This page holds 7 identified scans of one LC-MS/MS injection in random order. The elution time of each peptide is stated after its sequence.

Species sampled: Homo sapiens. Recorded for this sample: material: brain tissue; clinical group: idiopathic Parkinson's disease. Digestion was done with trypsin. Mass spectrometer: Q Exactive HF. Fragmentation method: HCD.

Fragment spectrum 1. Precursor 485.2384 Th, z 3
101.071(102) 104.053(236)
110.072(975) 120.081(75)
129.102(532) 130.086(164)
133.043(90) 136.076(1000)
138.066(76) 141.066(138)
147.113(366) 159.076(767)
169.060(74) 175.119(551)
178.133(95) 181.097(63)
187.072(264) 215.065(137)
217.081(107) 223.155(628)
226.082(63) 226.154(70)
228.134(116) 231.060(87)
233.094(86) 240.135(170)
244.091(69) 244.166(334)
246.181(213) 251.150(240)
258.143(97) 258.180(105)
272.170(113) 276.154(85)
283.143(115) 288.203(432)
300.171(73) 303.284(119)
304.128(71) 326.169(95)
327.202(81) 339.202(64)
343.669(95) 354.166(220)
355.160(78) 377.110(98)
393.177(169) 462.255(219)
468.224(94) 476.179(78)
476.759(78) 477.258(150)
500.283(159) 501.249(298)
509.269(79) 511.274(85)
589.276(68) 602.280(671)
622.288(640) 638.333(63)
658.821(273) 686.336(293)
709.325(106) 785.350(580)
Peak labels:
110.072: H immonium
133.043: C(cam) immonium
175.119: y1
223.155: a2
251.150: b2
272.170: y2
300.171: y5++
476.179: internal SDIC[+57.0215]
501.249: y8++
602.280: y10++
658.821: y11++
Proposed peptide: HISDIC[+57.0215]ENGRPR, very strong, 99%
RT: 28.2 min

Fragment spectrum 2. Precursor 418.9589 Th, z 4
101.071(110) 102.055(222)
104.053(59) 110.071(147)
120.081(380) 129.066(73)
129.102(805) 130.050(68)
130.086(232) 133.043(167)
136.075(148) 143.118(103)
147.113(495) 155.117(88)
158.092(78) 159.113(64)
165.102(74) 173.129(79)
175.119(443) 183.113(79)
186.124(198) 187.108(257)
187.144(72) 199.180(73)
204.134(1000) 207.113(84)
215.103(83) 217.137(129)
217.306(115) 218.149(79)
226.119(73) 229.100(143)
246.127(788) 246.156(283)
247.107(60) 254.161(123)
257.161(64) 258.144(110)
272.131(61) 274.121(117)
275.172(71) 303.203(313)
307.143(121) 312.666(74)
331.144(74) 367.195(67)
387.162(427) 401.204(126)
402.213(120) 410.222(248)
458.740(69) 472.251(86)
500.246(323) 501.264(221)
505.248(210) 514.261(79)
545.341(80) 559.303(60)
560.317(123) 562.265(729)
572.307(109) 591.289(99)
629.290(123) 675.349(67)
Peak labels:
101.071: Q immonium
102.055: E immonium
129.102: y1-H2O
130.086: y1-NH3
147.113: y1
257.161: y2-H2O
258.144: y2-NH3
275.172: y2
387.162: b3
458.740: y8++
472.251: a4
500.246: b4
501.264: y4
514.261: y9-NH3++
572.307: y5
629.290: b5
Proposed peptide: DRDLEQTDKAPEQK, very strong, 99%
Further peaks fit a co-eluting peptide: C[+57.0215]LGPTC[+57.0215]K, charge 2, m/z 418.19; its peaks: b2 274.121, y2 307.143, b3 331.144, y4 505.248, y5 562.265, y6 675.349
RT: 23.8 min

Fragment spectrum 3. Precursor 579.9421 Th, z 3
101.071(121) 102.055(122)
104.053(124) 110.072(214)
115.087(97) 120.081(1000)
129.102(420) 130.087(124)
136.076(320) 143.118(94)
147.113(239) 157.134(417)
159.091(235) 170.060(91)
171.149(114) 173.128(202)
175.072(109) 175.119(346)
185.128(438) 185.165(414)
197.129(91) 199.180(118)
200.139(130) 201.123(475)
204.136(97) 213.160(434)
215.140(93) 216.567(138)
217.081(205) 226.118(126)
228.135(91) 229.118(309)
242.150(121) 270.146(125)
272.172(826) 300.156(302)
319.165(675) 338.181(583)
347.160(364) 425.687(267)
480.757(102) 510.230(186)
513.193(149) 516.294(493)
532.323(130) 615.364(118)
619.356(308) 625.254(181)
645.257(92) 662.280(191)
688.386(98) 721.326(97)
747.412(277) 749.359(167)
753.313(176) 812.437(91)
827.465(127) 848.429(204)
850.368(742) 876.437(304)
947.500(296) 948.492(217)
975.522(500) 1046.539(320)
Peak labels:
101.071: Q immonium
102.055: E immonium
104.053: M immonium
136.076: Y immonium
175.072: b2
175.119: y1
338.181: y2
425.687: y7++
510.230: y4
513.193: internal PQDGD
625.254: y5
645.257: b6-NH3
662.280: b6
753.313: y6
850.368: y7
Proposed peptide: SSEMNILIPQDGDYR, very strong, 99%
RT: 122.8 min

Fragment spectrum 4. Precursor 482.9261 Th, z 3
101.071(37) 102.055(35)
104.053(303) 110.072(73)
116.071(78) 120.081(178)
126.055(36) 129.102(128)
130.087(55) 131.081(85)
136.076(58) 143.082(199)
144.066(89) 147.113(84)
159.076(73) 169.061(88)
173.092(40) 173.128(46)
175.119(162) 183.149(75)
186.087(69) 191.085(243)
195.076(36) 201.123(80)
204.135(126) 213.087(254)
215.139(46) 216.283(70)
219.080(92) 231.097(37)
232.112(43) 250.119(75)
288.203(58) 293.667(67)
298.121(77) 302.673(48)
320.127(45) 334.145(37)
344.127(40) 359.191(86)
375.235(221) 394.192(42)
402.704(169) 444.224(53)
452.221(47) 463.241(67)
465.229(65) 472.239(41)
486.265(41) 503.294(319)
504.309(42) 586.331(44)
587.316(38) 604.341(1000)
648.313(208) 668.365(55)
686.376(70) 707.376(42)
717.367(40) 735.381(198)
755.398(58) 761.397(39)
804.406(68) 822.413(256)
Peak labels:
101.071: Q immonium
104.053: M immonium
129.102: y1-H2O
130.087: y1-NH3
147.113: y1
201.123: a2
204.135: y2
472.239: b4
648.313: y6
668.365: b6-H2O
686.376: b6
761.397: y7
Proposed peptide: LDKDLTIGQMQGK, very strong, 99%
RT: 72.7 min

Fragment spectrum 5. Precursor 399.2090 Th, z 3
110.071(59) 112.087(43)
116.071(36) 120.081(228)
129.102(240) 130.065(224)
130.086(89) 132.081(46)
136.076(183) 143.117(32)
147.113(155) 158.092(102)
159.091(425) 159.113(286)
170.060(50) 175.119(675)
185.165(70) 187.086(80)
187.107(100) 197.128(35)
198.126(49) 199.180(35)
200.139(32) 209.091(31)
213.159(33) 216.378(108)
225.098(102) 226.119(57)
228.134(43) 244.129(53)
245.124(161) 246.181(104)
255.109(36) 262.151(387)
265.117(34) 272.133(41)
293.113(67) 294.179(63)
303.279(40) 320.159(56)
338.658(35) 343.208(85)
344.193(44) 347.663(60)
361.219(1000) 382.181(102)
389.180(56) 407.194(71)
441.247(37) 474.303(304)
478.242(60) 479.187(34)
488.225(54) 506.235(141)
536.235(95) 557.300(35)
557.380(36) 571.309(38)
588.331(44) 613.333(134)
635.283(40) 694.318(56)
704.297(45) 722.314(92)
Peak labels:
112.087: R-NH3 immonium
136.076: Y immonium
158.092: y1-NH3
159.091: W immonium
159.113: internal VS-CO
175.119: y1
185.165: internal LV-CO
187.107: internal VS
213.159: internal LV
226.119: b2-H2O
244.129: b2
245.124: y2-NH3
262.151: y2
265.117: internal YE-CO
293.113: internal YE
343.208: y3-H2O
344.193: y3-NH3
361.219: y3
389.180: b3-H2O
407.194: b3
474.303: y4
536.235: b4
694.318: a5
704.297: b5-H2O
722.314: b5
Proposed peptide: DKYEWLVSR, very strong, 99%
RT: 92.0 min

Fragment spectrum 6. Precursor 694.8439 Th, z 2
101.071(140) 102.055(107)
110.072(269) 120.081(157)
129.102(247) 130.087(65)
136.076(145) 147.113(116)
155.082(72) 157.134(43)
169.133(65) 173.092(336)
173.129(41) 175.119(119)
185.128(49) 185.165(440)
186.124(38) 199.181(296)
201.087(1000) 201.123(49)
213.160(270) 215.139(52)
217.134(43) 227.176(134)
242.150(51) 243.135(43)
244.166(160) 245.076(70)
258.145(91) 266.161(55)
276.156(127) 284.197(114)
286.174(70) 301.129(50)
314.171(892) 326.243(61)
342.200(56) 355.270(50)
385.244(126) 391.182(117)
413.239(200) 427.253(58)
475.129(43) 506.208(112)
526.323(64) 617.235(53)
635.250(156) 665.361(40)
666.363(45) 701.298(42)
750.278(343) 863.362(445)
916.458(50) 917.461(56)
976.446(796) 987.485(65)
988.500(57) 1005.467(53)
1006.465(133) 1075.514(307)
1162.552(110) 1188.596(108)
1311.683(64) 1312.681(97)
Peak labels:
102.055: E immonium
129.102: y1-H2O
130.087: y1-NH3
147.113: y1
173.092: a2
185.165: internal LV-CO
199.181: internal LI-CO
201.087: b2
213.160: internal LV
215.139: internal EL-CO
227.176: internal LI
243.135: internal EL
245.076: internal DE
258.145: y2-H2O
276.156: y2
286.174: a3
314.171: b3
326.243: internal LVL
342.200: internal ELV
385.244: a4
391.182: y3
413.239: b4
475.129: internal DEDD
506.208: y4
526.323: b5
617.235: y5-H2O
635.250: y5
750.278: y6
863.362: y7
976.446: y8
1075.514: y9
1188.596: y10
Proposed peptide: AELVLIDEDDEK, very strong, 99%
RT: 101.9 min

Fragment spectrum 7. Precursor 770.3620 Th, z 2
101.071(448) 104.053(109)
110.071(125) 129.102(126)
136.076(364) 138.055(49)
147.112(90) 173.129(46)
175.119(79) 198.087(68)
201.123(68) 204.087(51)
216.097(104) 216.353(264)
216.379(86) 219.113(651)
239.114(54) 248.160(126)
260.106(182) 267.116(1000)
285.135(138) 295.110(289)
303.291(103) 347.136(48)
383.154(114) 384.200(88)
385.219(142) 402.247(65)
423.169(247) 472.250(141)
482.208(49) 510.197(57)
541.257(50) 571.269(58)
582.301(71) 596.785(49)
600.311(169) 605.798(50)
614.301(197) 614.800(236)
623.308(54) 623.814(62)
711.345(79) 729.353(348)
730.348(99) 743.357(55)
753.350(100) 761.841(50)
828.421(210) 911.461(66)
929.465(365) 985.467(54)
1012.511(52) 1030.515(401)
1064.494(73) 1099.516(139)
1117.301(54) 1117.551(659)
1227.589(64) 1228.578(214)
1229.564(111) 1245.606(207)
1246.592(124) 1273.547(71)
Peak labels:
101.071: Q immonium
104.053: M immonium
110.071: H immonium
129.102: y1-H2O
136.076: Y immonium
147.112: y1
173.129: internal TV-CO
198.087: internal QS-H2O
201.123: internal TV
216.097: internal QS
239.114: internal HT
248.160: y2
260.106: internal MQ
267.116: a2
295.110: b2
347.136: internal MQS
385.219: y3
423.169: b3
472.250: y4
482.208: a4
510.197: b4
582.301: y5-H2O
600.311: y5
614.301: y11-H2O++
614.800: y11-NH3++
623.308: y11++
623.814: y11++ isotope
711.345: y6-H2O
729.353: y6
761.841: parent-NH3++
828.421: y7
911.461: y8-H2O
929.465: y8
1012.511: y9-H2O
1030.515: y9
1117.551: y10
1227.589: y11-H2O
1228.578: y11-NH3
1245.606: y11
Proposed peptide: YMQSTTVEQSHTK, very strong, 99%
RT: 27.2 min